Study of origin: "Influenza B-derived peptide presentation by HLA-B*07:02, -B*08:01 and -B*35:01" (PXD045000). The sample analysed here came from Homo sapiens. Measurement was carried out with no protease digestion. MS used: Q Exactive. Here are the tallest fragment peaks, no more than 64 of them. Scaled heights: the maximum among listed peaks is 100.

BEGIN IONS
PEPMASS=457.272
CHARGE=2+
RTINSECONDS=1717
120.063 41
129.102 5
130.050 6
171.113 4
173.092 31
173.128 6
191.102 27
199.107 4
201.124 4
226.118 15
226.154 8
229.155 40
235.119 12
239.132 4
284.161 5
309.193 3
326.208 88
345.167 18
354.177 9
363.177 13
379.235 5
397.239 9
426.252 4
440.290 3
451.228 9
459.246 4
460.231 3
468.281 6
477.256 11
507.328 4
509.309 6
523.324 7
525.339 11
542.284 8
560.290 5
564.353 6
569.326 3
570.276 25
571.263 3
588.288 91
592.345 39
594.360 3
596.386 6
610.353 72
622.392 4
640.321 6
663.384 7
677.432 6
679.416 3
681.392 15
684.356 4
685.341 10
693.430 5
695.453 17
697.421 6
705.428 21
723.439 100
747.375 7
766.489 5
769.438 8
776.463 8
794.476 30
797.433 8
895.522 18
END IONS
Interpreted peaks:
191.102: y2
199.107: b2
523.324: b5
610.353: b6
723.439: b7
794.476: b8
173.092: y2-H2O
569.326: y6-H2O
697.421: y7-H2O
309.193: b3-H2O
592.345: b6-H2O
705.428: b7-H2O
776.463: b8-H2O
171.113: a2
284.161: internal-PVS
468.281: internal-PVSIA
509.309: internal-PKPVS
622.392: internal-PKPVSI
Matches:
1) TPKPVSIAT, near certain
Mods: none; Chemical formula: C41H72N10O13; Bond coverage: 5 of 8; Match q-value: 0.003; Protein: Nuclear pore complex protein Nup153 (NUP153, P49790); Organism: Homo sapiens; Order taken from the database: T1-P2, K3-V5